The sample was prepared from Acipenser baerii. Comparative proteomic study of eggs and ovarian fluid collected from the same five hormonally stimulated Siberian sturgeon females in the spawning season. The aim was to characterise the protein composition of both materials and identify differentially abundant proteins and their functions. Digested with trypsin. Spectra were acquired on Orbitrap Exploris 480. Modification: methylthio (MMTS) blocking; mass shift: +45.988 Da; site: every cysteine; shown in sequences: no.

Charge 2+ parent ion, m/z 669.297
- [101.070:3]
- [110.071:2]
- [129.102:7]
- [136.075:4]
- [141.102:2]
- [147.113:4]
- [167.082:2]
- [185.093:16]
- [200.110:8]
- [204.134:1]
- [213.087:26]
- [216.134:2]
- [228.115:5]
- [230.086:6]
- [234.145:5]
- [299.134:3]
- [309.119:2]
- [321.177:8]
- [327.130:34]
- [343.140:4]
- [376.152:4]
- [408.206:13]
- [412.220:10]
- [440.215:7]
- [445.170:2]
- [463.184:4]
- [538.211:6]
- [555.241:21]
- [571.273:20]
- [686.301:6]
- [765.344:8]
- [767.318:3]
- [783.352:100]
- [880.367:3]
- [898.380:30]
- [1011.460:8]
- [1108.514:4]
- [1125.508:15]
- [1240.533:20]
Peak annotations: y7+ 783.352 | b3+ 327.130 | y8+ 898.380 | b2+ 213.087 | b5+ 555.241 | y5+ 571.273 | y11+ 1240.533 | a2+ 185.093 | y10+ 1125.508 | y4+ 408.206 | a4+ 412.220 | y9+ 1011.460 | y3+ 321.177 | y7-H2O+ 765.344 | b4+ 440.215 | y1-H2O+ 129.102 | b5-NH3+ 538.211 | y6+ 686.301 | y2+ 234.145 | y1+ 147.113 | PDY internal 376.152 | PDYS internal 463.184 | imm. Y 136.075 | y8-H2O+ 880.367 | b7+ 767.318 | a3+ 299.134 | b3-H2O+ 309.119 | y2-H2O+ 216.134
Assignment: PDNLDPDYSSSK (99%)
Molecular formula: C56H84N14O24
Monoisotopic mass: 1336.5783 Da
Explained intensity: 91%
Source protein: Vitellogenin-like (AOXY_G13922, A0AAD8G1Q3)
Precursor neutral mass: 1336.579 Da
Stretches of unproven order: none